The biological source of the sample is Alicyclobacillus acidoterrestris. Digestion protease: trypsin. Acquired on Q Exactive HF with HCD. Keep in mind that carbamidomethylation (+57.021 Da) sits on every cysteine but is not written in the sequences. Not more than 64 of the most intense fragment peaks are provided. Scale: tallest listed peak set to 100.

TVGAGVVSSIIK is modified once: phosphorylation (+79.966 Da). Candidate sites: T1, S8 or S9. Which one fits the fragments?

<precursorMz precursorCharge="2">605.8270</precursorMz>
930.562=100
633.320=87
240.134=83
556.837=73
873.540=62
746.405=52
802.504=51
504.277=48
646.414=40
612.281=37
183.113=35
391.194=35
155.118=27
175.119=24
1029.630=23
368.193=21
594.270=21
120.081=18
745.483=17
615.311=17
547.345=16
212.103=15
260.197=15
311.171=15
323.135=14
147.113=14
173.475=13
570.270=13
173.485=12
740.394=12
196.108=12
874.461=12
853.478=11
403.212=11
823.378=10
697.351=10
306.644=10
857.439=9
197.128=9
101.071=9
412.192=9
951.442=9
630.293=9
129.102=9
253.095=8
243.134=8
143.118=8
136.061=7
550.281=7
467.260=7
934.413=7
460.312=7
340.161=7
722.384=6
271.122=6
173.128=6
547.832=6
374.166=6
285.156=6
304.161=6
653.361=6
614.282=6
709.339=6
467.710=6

It is on T1, making the peptide T(+79.97)VGAGVVSSIIK. Ion evidence (y8+ at 802.504, y9+ at 873.540 and y10+ at 930.562) fits T1, not S8. The evidence from y8+ at 802.504, y9+ at 873.540 and y10+ at 930.562 fits T1 and not S9.

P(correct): 99%
Assignments: y1-H2O+ at 129.102, y1+ at 147.113, b2-H3PO4+ at 183.113, b3-H3PO4+ at 240.134, a2+ at 253.095, y2+ at 260.197, int VGAG at 285.156, b4-H3PO4+ at 311.171, b5-H3PO4+ at 368.193, y4+ at 460.312, b6-H3PO4+ at 467.260, y5+ at 547.345, precursor-H3PO4++ at 556.837, y6+ at 646.414, b8-H3PO4+ at 653.361, b9-H3PO4+ at 740.394, y7+ at 745.483, y8+ at 802.504, b10-H3PO4+ at 853.478, y9+ at 873.540, y10+ at 930.562, y11+ at 1029.630